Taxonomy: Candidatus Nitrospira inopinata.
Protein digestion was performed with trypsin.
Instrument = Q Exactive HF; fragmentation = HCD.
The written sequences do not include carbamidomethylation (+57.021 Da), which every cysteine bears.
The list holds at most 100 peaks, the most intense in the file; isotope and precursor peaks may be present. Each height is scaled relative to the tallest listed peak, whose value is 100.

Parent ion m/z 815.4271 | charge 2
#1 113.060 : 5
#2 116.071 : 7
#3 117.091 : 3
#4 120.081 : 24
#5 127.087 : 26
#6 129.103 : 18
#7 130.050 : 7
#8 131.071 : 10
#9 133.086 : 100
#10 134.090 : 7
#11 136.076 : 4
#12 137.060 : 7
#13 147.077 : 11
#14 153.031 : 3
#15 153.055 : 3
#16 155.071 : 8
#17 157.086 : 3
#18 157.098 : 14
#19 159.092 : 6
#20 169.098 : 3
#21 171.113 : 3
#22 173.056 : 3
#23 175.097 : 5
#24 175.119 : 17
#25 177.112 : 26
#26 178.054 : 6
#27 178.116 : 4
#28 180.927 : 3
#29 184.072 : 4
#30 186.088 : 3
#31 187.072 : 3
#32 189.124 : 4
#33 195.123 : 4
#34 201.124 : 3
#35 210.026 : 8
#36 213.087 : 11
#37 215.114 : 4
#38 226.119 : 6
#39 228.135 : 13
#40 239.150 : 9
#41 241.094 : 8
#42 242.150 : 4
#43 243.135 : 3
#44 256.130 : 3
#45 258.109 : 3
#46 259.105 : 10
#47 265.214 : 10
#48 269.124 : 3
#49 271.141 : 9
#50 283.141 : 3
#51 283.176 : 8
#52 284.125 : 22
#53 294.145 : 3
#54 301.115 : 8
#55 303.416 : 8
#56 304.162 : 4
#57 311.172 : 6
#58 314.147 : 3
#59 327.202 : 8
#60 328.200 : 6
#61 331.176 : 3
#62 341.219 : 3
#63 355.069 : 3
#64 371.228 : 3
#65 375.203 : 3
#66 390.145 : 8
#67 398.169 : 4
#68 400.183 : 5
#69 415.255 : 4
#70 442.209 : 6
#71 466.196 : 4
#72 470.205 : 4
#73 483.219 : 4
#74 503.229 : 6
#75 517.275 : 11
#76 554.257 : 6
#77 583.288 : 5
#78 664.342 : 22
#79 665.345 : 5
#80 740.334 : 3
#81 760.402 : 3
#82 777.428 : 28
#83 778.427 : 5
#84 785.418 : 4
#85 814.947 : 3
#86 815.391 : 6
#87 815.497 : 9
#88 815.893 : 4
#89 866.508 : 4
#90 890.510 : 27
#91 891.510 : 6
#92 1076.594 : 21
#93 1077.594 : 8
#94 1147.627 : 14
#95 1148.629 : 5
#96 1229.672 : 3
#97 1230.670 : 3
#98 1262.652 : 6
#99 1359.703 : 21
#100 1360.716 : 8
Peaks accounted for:
- F immonium, 120.081
- a(1), 129.103
- b(1), 157.098
- W immonium, 159.092
- y(1), 175.119
- b(2), 271.141
- PDA internal, 284.125
- y(2), 304.162
- LFN internal, 375.203
- NPDA internal, 398.169
- b(4)-NH3, 466.196
- PDAW internal, 470.205
- b(4), 483.219
- y(4), 517.275
- b(5), 554.257
- PDAWL internal, 583.288
- y(5), 664.342
- y(5) isotope, 665.345
- b(6), 740.334
- y(6)-NH3, 760.402
- y(6), 777.428
- y(6) isotope, 778.427
- y(7), 890.510
- y(7) isotope, 891.510
- y(8), 1076.594
- y(8) isotope, 1077.594
- y(9), 1147.627
- y(9) isotope, 1148.629
- y(10), 1262.652
- y(11), 1359.703
- y(11) isotope, 1360.716
Sequences that fit:
  (+43.01)-LNPDAWLLFNVER	90%
Chemical formula: C75H112N20O21
Theoretical neutral mass: 1628.8311 Da
Explained intensity: 41%
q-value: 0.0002
Taxon: Candidatus Nitrospira